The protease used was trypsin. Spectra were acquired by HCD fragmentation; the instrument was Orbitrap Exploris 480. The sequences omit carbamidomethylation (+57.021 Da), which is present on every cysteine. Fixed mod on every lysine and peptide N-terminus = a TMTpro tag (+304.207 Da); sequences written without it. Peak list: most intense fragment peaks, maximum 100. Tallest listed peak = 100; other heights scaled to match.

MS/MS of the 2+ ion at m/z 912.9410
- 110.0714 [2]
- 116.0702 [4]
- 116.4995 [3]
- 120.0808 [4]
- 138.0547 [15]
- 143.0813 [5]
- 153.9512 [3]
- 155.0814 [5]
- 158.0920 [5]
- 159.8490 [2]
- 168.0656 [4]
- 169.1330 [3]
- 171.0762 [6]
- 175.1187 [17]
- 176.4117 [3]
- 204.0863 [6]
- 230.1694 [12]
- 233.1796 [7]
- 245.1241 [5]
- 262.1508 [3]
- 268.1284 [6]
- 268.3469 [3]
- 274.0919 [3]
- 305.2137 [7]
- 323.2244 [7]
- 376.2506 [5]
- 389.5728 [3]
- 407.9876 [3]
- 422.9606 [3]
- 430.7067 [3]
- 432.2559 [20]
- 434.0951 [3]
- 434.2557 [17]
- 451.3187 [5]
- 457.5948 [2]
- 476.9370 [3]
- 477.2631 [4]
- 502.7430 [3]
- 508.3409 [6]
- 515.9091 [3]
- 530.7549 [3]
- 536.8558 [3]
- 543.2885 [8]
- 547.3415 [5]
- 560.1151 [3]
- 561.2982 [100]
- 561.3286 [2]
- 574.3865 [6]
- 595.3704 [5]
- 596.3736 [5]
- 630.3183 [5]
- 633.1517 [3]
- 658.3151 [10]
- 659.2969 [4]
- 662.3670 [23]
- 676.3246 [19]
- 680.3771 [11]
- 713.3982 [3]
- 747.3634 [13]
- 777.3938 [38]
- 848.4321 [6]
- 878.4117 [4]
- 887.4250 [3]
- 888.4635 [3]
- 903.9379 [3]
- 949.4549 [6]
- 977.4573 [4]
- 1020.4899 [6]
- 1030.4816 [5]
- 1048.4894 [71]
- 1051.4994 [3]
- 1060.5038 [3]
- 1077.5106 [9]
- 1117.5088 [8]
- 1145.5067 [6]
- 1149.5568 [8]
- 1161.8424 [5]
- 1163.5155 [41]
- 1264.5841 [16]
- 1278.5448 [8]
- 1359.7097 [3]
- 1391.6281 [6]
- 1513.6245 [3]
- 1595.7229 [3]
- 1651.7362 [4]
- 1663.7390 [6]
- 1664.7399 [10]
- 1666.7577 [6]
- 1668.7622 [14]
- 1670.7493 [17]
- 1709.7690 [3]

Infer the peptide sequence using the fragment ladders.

The precursor has m/z 912.9410 and charge 2+, which gives a neutral mass of 1823.867 Da.

y ladder from the C-terminus, baseline water + proton = 19.018:
y1 175.1187: +156.1009 = R
y2 262.1508: +87.0321 = S
y4 432.2559: +170.1051 = a gap, perhaps A + V, or G + L/I
y5 561.2982: +129.0423 = E
y6 676.3246: +115.0264 = a mass that would fit D
y7 747.3634: +71.0388 = A
y9 977.4573: +230.0939 = a gap, perhaps E + T, or M + V
y10 1048.4894: +71.0321 = A
y11 1163.5155: +115.0261 = D
y12 1278.5448: +115.0293 = D
y13 1391.6281: +113.0833 = L/I
Last y -> MH+ (whole peptide): 433.25 = E with the terminal +304.21

b ladder, starting at 1.007 for a proton, read from the N-terminus:
b1 434.2557: +433.2484 = E with the terminal +304.21
b2 547.3415: +113.0858 = L/I
b3 662.3670: +115.0255 = D
b4 777.3938: +115.0268 = D
b5 848.4321: +71.0383 = A
b 1149.5568: +301.1247 = a gap, perhaps D + W
b 1264.5841: +115.0273 = a mass that would fit D

Together the steps give ELDDA[gap 230.0939]A[gap 115.0273]E[gap 170.1051]SR, with each open stretch written as its mass. I and L are not distinguished.

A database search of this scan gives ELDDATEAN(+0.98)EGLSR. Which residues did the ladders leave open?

Gap 230.0939 -> TE (230.090)
Gap 115.0273 -> N(+0.98) (115.027)
Gap 170.1051 -> GL (170.106)
The peptide's calculated mass is 1823.871 Da.

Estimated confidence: secure, 99%
Peaks accounted for: y1 = 175.1187 | y2 = 262.1508 | y4 = 432.2559 | y5 = 561.2982 | y6 = 676.3246 | y7 = 747.3634 | y9 = 977.4573 | y10 = 1048.4894 | y11 = 1163.5155 | y12 = 1278.5448 | y13 = 1391.6281 | b1 = 434.2557 | b2 = 547.3415 | b3 = 662.3670 | b4 = 777.3938 | b5 = 848.4321 | b8 = 1149.5568 | b9 = 1264.5841 | y1-NH3 = 158.0920 | y2-NH3 = 245.1241 | y5-H2O = 543.2885 | y6-H2O = 658.3151 | y6-NH3 = 659.2969 | y10-H2O = 1030.4816 | y11-H2O = 1145.5067 | b7-H2O = 1060.5038 | parent-H2O 2+ = 903.9379 | tag ion = 305.2137